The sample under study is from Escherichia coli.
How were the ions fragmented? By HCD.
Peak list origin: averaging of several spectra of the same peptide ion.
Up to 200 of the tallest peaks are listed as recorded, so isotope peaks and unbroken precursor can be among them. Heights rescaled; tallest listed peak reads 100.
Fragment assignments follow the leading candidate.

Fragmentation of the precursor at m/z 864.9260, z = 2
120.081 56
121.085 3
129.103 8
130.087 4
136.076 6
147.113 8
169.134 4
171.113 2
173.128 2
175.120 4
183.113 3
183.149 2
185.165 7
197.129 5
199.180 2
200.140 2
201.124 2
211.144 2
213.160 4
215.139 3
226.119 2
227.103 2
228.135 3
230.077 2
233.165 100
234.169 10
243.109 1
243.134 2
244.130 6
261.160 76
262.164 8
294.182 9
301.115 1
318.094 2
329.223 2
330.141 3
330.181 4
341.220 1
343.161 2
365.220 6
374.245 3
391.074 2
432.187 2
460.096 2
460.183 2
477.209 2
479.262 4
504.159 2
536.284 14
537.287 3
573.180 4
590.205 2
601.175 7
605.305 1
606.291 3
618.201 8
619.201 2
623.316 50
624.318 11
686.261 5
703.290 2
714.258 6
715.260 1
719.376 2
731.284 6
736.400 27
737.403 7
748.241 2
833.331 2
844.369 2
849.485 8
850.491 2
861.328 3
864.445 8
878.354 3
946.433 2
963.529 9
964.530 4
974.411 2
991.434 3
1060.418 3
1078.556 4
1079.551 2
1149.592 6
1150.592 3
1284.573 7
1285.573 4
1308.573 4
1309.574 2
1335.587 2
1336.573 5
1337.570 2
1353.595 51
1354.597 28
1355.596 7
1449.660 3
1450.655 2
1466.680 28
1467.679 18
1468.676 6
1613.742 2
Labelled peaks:
m/z 233.165: a2+
m/z 261.160: b2+
m/z 120.081: immonium F
m/z 623.316: y6+
m/z 736.400: y7+
m/z 536.284: y5+
m/z 624.318: y6+ isotope
m/z 234.169: a2+ isotope
m/z 294.182: y2+
m/z 963.529: y9+
m/z 262.164: b2+ isotope
m/z 147.113: y1+
m/z 129.103: y1-H2O+
m/z 849.485: y8+
m/z 737.403: y7+ isotope
m/z 365.220: y3+
m/z 1149.592: y11+
m/z 130.087: y1-NH3+
m/z 479.262: y4+
m/z 1078.556: y10+
m/z 964.530: y9+ isotope
m/z 374.245: b3+
m/z 330.141: internal-SGNA
m/z 606.291: y6-NH3+
m/z 537.287: y5+ isotope
m/z 228.135: internal-NL
m/z 121.085: immonium F isotope
m/z 183.113: internal-IS-H2O
m/z 1150.592: y11+ isotope
m/z 230.077: internal-DN
m/z 850.491: y8+ isotope
m/z 201.124: internal-IS
m/z 343.161: internal-DNL
m/z 1079.551: y10+ isotope
m/z 200.140: internal-NL-CO
m/z 719.376: y7-NH3+
m/z 173.128: internal-IS-CO
m/z 605.305: y6-H2O+
m/z 243.109: internal-GNA
m/z 341.220: internal-NLI
m/z 301.115: internal-ADN
Peptide: LFLCCADNLISGNAFK
Chance of being right: 0.99
Other possibilities: none close
Mods: none; Molecular formula: C77H121N19O22S2; Calculated monoisotopic mass: 1727.8375 Da; Intensity explained: 60%; Protein match: Peptidase B (pepB, P37095); Organism: Escherichia coli; Order not fixed by the main ion series: L1-F2